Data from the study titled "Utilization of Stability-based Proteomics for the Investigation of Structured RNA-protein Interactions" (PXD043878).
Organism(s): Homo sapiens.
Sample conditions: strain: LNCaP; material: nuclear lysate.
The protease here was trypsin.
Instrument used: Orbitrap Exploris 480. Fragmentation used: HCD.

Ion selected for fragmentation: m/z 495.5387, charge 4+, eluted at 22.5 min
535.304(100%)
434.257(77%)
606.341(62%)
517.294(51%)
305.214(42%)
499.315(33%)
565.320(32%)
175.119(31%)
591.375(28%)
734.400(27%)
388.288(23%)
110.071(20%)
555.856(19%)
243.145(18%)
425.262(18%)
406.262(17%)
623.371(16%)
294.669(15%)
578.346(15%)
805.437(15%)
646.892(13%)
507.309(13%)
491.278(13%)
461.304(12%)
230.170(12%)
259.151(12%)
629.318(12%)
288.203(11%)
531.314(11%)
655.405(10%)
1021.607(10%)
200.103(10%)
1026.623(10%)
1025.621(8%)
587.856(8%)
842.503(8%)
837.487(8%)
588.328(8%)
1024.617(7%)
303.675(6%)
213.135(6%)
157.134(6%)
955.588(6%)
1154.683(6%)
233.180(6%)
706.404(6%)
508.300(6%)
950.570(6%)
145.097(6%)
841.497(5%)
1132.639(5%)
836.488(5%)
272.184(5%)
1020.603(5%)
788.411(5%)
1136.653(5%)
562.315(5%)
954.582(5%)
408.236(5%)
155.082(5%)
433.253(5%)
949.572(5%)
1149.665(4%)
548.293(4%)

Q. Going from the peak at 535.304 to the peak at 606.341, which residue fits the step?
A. Peak-to-peak difference 71.037; matches alanine (A), residue mass 71.037.

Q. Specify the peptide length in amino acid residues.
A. It contains 12 residues.

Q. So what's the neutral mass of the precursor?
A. Evaluating 4 × (m/z − 1.00728) gives 1978.126 Da.

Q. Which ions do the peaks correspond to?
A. 175.119 (y_1), 288.203 (y_2), 425.262 (y_3), 213.135 (y_3²⁺), 629.318 (y_5), 531.314 (y_6²⁺), 587.856 (y_7²⁺), 623.371 (y_8²⁺), 434.257 (b_1), 535.304 (b_2), 606.341 (b_3), 734.400 (b_4), 805.437 (b_5), 408.236 (y_3-NH3), 508.300 (y_4-CH4SO), 565.320 (y_5-CH4SO), 499.315 (y_6-CH4SO²⁺), 555.856 (y_7-CH4SO²⁺), 591.375 (y_8-CH4SO²⁺), 517.294 (b_2-H2O), 588.328 (b_3-H2O), 788.411 (b_5-NH3), 406.262 (a_1), 507.309 (a_2), 578.346 (a_3), 706.404 (a_4), 491.278 (precursor-NH3⁴⁺), 200.103 (int AQ), 110.071 (imm(H)), 305.214 (intact tag)

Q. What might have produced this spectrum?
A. [TMTpro]-ETAQAIK[TMTpro]GM[Oxidation]HIR
Confidence: almost certain

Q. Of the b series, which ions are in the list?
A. b1, b2, b3, b4 and b5.